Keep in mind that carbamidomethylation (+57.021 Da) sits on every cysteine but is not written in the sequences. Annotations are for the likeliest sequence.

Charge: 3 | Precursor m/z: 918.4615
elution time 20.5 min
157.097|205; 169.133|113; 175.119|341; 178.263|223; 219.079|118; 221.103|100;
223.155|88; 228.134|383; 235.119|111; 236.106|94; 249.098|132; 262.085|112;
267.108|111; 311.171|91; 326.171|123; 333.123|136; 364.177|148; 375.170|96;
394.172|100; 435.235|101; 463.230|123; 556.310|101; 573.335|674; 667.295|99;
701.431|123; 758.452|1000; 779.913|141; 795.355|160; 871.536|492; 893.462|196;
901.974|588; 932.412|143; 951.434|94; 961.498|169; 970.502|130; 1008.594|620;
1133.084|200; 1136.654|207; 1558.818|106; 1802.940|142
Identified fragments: 157.097 is b(2), 175.119 is y(1), 219.079 is int AM[Oxidation], 228.134 is b(3), 235.119 is int HP, 249.098 is int EH-H2O, 262.085 is int M[Oxidation]N, 267.108 is int EH, 311.171 is b(4)-CH4SO, 326.171 is int PVE, 333.123 is int AM[Oxidation]N, 375.170 is b(4), 463.230 is int PVEH, 556.310 is y(5)-NH3, 573.335 is y(5), 701.431 is y(6), 758.452 is y(7), 779.913 is y(15)^2, 871.536 is y(8), 893.462 is y(17)-NH3^2, 901.974 is y(17)^2, 951.434 is b(9), 961.498 is y(18)-H2O^2, 970.502 is y(18)^2, 1008.594 is y(9), 1133.084 is y(21)^2, 1136.654 is y(10), 1558.818 is y(15), 1802.940 is y(17)
Leading candidate: GVAM[Oxidation]NPVEHPFGGGNHQHIGKPSTIR (0.99)
Molecular formula: C119H185N39O35S | Monoisotopic mass: 2752.3616 Da | Precursor mass error: +0.4 ppm | Bond coverage: 14 of 25 | Observed mass: 2752.363 Da | Stretches of unproven order: G1-V2, P6-E8, P10-F11, G12-H16, P22-I25

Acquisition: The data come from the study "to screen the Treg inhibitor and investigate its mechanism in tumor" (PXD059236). Organism(s): Homo sapiens. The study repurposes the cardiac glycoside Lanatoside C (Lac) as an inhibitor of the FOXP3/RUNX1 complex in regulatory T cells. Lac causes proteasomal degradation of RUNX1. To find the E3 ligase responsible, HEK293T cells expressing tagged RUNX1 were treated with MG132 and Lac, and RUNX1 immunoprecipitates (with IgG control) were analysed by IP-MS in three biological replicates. Experimental condition: strain: HEK293T expressing RUNX1-Clu-Myc; genotype: overexpression of RUNX1-Clu-Myc; treatment: MG132 then Lanatoside C; dose: MG132 5 µM; time: MG132 1 h, then Lanatoside C 6 h. Proteolytic enzyme: trypsin. Measured on Orbitrap Fusion Lumos (HCD).